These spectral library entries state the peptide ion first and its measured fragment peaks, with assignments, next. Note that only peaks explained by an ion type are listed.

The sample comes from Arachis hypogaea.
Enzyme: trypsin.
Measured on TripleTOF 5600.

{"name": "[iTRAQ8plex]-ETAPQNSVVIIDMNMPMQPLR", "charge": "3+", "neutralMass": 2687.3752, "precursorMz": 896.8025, "mz": [606.335,741.390,385.255,1014.518,535.296,588.331,434.250,945.485,872.445,986.504,1117.511,1232.550,578.351,1032.532,226.116,1230.654,831.450,1131.603,175.117,1458.711,368.221,361.112,1114.545,1215.527,305.210,1345.650,158.092], "intensity": [100,53,44,37,33,31,30,29,27,25,24,23,21,20,19,18,16,16,15,15,12,12,12,11,11,10,9], "ann": ["b3","y6","y3","b7-H2O","b2","b3-H2O","b1","b6","y7","y8","y9","y10","a3","b7","int. PQ","b9","b5","b8","y1","y12","y3-NH3","int. DMN","b8-NH3","y10-NH3","tag ion","y11","y1-NH3"]}
Posterior probability: 99%

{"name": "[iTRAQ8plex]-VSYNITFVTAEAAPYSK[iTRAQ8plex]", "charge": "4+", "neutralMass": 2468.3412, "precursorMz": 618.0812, "mz": [798.467,404.277,538.348,136.076,451.322,491.306,701.411,654.375,473.304,982.564,869.513,302.134,376.282,881.507,1111.612,964.539,965.524,535.296], "intensity": [100,58,58,57,56,30,28,23,19,16,15,15,13,12,12,11,11,11], "ann": ["y4","b1","y2","Y immonium","y1","b2","y3","b3","b2-H2O","b6","y5","int. TAE","a1","b5","b7-H2O","b6-H2O","b6-NH3","y7++"]}
Posterior probability: 99%